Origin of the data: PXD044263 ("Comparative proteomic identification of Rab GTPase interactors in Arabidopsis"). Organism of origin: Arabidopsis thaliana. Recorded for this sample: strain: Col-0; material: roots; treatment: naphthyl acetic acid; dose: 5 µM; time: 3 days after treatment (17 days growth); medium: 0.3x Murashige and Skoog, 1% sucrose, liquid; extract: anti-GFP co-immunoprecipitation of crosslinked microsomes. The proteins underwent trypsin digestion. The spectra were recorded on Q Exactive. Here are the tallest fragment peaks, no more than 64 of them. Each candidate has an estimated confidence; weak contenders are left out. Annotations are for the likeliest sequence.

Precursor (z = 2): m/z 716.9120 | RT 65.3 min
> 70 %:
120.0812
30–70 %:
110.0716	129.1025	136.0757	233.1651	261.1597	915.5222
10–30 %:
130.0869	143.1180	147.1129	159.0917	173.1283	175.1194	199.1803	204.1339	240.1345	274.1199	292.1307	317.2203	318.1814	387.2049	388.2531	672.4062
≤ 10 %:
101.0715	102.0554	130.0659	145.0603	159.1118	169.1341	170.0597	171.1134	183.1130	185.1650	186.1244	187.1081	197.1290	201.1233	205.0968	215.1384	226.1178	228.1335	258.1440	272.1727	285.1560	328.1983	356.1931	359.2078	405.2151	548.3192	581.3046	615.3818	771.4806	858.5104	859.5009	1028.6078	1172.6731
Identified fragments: imm(F) (120.0812); y1-H2O (129.1025); y1-NH3 (130.0869); internal IG-CO (143.1180); internal GS (145.0603); y1 (147.1129); internal IG (171.1134); internal SI-CO (173.1283); internal SI-H2O (183.1130); y2-H2O (186.1244); y2-NH3 (187.1081); internal SI (201.1233); y2 (204.1339); internal FG (205.0968); internal GGL (228.1335); a2 (233.1651); internal GSI-H2O (240.1345); internal GSI (258.1440); b2 (261.1597); internal FGS-H2O (274.1199); internal GGGL (285.1560); internal FGS (292.1307); y3 (317.2203); b3 (318.1814); y8-NH3^2 (328.1983); b4-H2O (387.2049); y4 (388.2531); b4 (405.2151); y7 (615.3818); y8 (672.4062); y9 (771.4806); y10 (858.5104); y11 (915.5222); y12 (1028.6078); y14 (1172.6731)
Likeliest peptide: IFGSIGSVGGGLALGK
Confidence: 99%
PTMs: none
Molecular formula: C65H109N17O19
Bonds covered: 12 of 15
Measured neutral mass: 1431.809 Da
Order not fixed by the main ion series: I1-F2, G10-L12